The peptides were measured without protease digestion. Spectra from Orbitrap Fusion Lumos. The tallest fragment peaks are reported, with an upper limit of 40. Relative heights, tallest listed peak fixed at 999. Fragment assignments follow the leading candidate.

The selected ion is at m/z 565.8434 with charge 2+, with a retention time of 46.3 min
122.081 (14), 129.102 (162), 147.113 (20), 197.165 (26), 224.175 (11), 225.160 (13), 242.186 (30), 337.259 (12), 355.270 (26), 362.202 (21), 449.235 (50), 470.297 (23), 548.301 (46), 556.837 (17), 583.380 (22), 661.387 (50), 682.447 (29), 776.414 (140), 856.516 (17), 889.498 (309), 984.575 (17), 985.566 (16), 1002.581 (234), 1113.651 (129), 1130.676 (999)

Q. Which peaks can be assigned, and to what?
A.
147.113 y1 +K
362.202 y3 +SQ
449.235 y4 +S
548.301 y5 +V
661.387 y6 +I
776.414 y7 +D
889.498 y8 +I
1002.581 y9 +L
242.186 b2 +KL
355.270 b3 +I
470.297 b4 +D
583.380 b5 +I
682.447 b6 +V
856.516 b8 +SS
984.575 b9 +Q
129.102 y1-H2O
224.175 b2-H2O
225.160 b2-NH3
337.259 b3-H2O
556.837 precursor-H2O^2+
1130.676 precursor

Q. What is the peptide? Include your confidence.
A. KLIDIVSSQK
Confidence: 0.99

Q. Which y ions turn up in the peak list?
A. y1, y3, y4, y5, y6, y7, y8 and y9.

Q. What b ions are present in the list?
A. b2, b3, b4, b5, b6, b8 and b9.